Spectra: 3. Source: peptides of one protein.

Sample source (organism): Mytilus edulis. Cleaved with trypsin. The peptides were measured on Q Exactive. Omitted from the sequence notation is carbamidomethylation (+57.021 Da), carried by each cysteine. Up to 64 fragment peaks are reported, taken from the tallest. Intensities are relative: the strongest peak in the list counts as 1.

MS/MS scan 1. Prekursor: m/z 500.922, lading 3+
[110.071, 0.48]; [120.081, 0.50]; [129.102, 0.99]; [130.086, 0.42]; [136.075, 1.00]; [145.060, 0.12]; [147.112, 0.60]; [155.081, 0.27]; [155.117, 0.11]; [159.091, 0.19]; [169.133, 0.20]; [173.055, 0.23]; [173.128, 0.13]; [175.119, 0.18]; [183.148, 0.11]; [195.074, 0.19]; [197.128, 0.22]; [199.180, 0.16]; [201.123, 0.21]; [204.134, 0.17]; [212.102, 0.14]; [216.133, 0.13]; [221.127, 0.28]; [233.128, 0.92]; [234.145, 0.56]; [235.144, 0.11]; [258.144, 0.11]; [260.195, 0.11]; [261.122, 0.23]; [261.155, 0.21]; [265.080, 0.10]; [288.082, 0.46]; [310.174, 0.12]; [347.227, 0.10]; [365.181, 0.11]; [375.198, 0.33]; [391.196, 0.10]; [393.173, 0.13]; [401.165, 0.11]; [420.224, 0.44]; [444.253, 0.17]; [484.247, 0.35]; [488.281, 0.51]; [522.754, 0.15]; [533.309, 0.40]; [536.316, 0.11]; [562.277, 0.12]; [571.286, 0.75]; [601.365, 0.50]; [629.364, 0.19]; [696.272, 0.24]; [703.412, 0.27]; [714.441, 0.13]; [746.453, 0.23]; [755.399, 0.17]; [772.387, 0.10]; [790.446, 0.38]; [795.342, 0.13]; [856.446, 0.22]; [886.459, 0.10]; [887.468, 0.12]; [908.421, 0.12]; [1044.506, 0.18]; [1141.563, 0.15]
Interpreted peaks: 110.07 -> Imm-H | 129.10 -> y1-H2O | 130.09 -> y1-NH3 | 136.08 -> Imm-Y | 147.11 -> y1 | 169.13 -> a2 | 197.13 -> b2 | 216.13 -> y2-H2O | 234.15 -> y2 | 347.23 -> y3 | 522.75 -> y10(2+) | 562.28 -> y11-H2O(2+) | 571.29 -> y11(2+) | 755.40 -> y7 | 856.45 -> y8 | 1044.51 -> y10 | 1141.56 -> y11
First choice: VPYPGMTGHDVLSK (confidence 0.99)

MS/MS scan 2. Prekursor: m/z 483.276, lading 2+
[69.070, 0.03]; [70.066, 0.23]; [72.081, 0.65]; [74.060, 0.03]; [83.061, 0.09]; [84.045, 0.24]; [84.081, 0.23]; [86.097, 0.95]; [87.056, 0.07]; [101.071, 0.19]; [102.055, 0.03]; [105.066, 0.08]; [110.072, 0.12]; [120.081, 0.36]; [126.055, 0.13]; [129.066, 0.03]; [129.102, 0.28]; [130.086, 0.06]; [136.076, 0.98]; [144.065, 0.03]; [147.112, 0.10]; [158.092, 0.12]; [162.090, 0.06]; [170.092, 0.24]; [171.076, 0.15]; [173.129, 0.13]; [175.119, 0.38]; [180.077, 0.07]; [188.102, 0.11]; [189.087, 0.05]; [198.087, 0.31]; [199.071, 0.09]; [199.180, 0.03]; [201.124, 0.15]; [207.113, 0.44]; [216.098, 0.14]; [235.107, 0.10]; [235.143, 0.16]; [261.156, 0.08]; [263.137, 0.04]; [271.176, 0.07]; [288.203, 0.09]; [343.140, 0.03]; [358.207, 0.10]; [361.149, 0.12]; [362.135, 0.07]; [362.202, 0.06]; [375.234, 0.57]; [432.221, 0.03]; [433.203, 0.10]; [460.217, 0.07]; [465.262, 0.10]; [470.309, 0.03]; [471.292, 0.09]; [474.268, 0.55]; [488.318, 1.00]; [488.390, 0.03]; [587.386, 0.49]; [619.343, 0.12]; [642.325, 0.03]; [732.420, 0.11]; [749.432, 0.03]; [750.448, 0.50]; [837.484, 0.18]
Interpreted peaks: 72.08 -> Imm-V | 84.05 -> Imm-Q-NH3 | 86.10 -> Imm-L/I | 101.07 -> a1 | 136.08 -> Imm-Y | 158.09 -> y1-NH3 | 173.13 -> internal-LS-CO | 175.12 -> y1 | 188.10 -> a2 | 198.09 -> b2-H2O | 199.07 -> b2-NH3 | 201.12 -> internal-LS | 216.10 -> b2 | 235.14 -> internal-YV-CO | 263.14 -> internal-YV | 271.18 -> y2-NH3 | 288.20 -> y2 | 358.21 -> y3-NH3 | 361.15 -> b3-H2O | 362.14 -> b3-NH3 | 375.23 -> y3 | 460.22 -> b4-H2O | 470.31 -> y4-H2O | 471.29 -> y4-NH3 | 474.27 -> parent-H2O(2+) | 488.32 -> y4 | 587.39 -> y5 | 750.45 -> y6 | 837.48 -> y7
First choice: QSYVLSIR (confidence 0.99)

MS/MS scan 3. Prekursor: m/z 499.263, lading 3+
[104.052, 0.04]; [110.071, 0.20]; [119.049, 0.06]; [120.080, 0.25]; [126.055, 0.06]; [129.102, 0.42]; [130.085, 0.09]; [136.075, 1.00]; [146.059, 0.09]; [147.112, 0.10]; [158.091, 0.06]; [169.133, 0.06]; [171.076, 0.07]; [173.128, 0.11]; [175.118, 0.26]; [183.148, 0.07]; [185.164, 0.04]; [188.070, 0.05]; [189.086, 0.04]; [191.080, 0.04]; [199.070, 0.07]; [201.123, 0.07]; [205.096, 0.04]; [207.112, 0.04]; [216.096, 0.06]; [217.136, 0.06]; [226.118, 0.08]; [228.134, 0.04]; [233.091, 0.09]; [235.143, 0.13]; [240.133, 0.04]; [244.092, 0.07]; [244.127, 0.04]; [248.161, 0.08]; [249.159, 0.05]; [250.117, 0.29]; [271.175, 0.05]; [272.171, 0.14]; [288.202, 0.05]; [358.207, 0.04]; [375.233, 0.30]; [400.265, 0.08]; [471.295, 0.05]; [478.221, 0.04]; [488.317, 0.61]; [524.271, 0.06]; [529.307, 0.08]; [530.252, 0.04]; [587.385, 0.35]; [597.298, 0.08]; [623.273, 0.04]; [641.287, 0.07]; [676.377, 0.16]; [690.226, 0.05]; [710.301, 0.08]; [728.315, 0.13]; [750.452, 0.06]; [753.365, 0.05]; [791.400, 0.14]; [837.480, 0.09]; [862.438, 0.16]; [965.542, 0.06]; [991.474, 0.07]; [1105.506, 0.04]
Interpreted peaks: 136.08 -> Imm-Y | 158.09 -> y1-NH3 | 173.13 -> internal-LS-CO | 175.12 -> y1 | 189.09 -> a2 | 199.07 -> b2-H2O | 201.12 -> internal-LS | 216.10 -> internal-QS | 244.13 -> internal-DK | 271.18 -> y2-NH3 | 288.20 -> y2 | 358.21 -> y3-NH3 | 375.23 -> y3 | 471.30 -> y4-NH3 | 488.32 -> y4 | 587.39 -> y5 | 641.29 -> b6-H2O | 728.32 -> b7-H2O | 750.45 -> y6 | 837.48 -> y7 | 965.54 -> y8
First choice: ESADKQSYVLSIR (confidence 0.99)

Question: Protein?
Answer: Tyrosine-protein kinase (MEDL_53516, A0A8S3U615).

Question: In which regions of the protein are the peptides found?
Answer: ESADKQSYVLSIR (150-162), QSYVLSIR (155-162), VPYPGMTGHDVLSK (545-558).

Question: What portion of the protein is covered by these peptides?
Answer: Coverage 4% (27/621 residues).